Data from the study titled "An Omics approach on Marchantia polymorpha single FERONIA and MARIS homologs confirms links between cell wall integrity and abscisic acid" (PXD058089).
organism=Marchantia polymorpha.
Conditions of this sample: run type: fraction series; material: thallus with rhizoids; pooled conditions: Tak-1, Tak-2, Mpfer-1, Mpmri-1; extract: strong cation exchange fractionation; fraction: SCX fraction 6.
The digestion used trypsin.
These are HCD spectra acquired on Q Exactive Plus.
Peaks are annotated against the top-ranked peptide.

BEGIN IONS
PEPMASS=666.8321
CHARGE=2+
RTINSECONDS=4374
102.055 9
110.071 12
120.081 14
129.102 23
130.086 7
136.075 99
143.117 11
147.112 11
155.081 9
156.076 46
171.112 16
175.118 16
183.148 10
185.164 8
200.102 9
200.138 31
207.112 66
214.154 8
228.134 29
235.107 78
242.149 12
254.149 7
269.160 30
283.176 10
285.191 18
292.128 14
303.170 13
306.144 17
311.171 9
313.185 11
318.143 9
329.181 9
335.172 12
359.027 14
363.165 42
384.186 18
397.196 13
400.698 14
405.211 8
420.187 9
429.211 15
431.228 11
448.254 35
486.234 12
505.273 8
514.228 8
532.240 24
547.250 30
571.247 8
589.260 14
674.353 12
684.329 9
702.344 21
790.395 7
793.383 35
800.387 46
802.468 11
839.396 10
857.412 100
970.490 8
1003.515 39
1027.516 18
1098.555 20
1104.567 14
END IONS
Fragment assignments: 156.076: y1 +H, 269.160: y2 +I, 384.186: y3 +D, 547.250: y4 +Y, 800.387: y7 +PGV, 400.698: y7^2+, 857.412: y8 +G, 429.211: y8^2+, 970.490: y9 +I, 1027.516: y10 +G, 1098.555: y11 +A, 235.107: b2 +YA, 306.144: b3 +A, 363.165: b4 +G, 839.396: y8-18, 207.112: a2, 335.172: a4, 143.117: int(GI-28), 155.081: int(GP), 171.112: int(GI), 200.102: int(AAG), 228.134: int(GIG), 242.149: int(AGI), 254.149: int(PGV), 311.171: int(GPGV), 313.185: int(AAGI), 532.240: int(PGVYD), 110.071: immonium H, 136.075: immonium Y
Leading candidate: YAAGIGPGVYDIH
Conf.: almost certain, 99%
Modifications: none
Molecular formula: C62H89N15O18
Precursor error: -1.0 ppm
Intensity explained: 62%
Bond coverage: 9 of 12
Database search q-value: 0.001
Precursor neutral mass: 1331.650 Da
Peptide ends: one end was not made by the enzyme
Residues the ladder does not order: Y1-A2, P7-V9